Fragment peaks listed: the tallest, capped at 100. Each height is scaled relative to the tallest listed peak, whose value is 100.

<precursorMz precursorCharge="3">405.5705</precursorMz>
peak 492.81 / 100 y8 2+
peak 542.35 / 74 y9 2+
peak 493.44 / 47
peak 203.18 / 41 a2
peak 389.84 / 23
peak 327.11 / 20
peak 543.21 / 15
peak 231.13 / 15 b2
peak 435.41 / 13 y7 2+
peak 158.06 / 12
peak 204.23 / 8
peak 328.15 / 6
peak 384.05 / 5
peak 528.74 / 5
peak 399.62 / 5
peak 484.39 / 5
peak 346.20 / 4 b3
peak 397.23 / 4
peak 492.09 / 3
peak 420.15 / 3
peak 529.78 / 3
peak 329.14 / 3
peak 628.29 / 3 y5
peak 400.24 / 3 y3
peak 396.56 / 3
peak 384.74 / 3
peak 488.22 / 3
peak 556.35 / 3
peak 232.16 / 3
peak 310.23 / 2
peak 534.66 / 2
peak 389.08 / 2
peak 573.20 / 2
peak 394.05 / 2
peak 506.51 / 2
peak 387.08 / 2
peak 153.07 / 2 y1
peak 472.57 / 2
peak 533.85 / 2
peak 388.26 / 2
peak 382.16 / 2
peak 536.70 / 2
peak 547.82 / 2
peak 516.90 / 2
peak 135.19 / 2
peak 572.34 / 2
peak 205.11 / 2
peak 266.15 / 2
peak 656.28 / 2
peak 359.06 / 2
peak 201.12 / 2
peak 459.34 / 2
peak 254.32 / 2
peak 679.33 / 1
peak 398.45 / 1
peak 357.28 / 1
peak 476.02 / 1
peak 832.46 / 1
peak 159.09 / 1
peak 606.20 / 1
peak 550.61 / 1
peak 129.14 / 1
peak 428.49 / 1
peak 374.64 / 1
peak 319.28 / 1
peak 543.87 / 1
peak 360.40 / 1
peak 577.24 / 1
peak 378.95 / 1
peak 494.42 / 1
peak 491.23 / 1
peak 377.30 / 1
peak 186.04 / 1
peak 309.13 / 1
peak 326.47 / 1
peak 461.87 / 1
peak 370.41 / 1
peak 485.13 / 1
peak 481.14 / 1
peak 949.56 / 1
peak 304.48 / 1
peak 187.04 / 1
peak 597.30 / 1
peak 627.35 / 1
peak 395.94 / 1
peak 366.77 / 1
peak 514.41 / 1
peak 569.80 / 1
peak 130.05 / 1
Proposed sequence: MVDLQNNK[Label:13C(6)]IK[Label:13C(6)]
Match probability: 0.99
PTMs: a heavy SILAC label on K8 and a heavy SILAC label on K10; Chemical formula: C39[13C]12H91N15O16S; Monoisotopic mass: 1213.6892 Da; Precursor mass error: +0.4 ppm; Bond coverage: 6 of 9; From protein: Asporin (Aspn, Q99MQ4); Position in protein: 99-108; Species: Mus musculus

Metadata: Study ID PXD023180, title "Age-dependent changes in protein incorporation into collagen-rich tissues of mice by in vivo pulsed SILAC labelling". Organism: Mus musculus. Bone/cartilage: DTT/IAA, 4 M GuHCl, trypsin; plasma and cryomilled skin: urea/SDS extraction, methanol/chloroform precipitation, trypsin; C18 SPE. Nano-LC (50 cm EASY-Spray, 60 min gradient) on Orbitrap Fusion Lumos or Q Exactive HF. Sample details: treatment: pulsed SILAC heavy lysine diet. Proteins were subjected to digestion with trypsin. Fragmentation mode: CID. Fragment masses are of low resolution, good to about 0.5 m/z.